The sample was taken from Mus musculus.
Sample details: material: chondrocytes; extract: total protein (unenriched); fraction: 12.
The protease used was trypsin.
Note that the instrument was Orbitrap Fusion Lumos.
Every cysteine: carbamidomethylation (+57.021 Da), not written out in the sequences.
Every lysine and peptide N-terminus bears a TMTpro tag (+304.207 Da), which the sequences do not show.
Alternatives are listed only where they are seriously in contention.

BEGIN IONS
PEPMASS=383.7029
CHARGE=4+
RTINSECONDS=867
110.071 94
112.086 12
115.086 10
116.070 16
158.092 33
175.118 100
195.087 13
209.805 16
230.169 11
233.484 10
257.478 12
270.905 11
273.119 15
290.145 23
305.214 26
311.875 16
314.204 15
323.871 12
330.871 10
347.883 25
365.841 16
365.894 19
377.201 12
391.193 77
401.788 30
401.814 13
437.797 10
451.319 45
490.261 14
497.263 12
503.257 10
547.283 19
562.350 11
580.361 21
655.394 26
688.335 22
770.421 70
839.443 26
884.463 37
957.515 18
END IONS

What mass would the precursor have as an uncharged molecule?
Mass (neutral) 1530.782 Da, computed as (m/z − 1.00728) × 4.

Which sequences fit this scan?
  RGHDNTGVTDR (prob. 0.99)

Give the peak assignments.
{"y1": 175.118, "y2": 290.145, "y3": 391.193, "y4": 490.261, "y5": 547.283, "b3": 655.394, "b4": 770.421, "b4^3": 257.478, "b5": 884.463, "y1-17": 158.092, "y2-17": 273.119, "b4-17^2": 377.201, "int GH": 195.087, "H immonium": 110.071, "R-17 immonium": 112.086, "cleaved tag": 305.214}

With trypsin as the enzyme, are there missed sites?
Missed cleavage count: 1; located after R1.

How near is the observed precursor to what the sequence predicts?
The calculated value is m/z 383.7029, and the resulting error is +0.1 ppm.